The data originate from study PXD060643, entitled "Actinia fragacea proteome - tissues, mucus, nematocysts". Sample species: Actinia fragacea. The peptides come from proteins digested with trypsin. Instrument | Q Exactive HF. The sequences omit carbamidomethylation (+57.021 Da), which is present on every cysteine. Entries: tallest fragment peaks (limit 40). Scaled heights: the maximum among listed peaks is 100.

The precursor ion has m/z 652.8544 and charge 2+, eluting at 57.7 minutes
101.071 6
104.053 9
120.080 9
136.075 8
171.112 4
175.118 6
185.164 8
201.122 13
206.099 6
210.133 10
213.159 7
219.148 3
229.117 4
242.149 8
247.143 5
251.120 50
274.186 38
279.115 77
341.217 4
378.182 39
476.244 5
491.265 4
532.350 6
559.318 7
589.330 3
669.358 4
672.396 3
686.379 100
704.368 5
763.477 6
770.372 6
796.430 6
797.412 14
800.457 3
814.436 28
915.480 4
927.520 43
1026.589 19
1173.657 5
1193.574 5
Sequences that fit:
#1 MFVLQPISDVR | confident
PTMs: none | Formula: C59H97N15O16S | Intensity explained: 87% | Order not fixed by the main ion series: S8-D9
Peak annotations: {"imm(Q)": 101.071, "imm(M)": 104.053, "imm(F)": 120.080, "y1": 175.118, "int VL-CO": 185.164, "int IS": 201.122, "int VL": 213.159, "int FV-CO": 219.148, "int LQ": 242.149, "int FV": 247.143, "a2": 251.120, "y2": 274.186, "b2": 279.115, "int VLQ": 341.217, "b3": 378.182, "y4": 476.244, "b4": 491.265, "y5": 589.330, "y6-NH3": 669.358, "y6": 686.379, "y7-H2O": 796.430, "y7-NH3": 797.412, "y7": 814.436, "y8": 927.520, "y9": 1026.589, "y10": 1173.657}
Likely also present: IDYDQIGDVLR, charge 2, m/z 653.84; its peaks: b2 229.117, y5 559.318, y6 672.396, y7 800.457, y8 915.480, y10 1193.574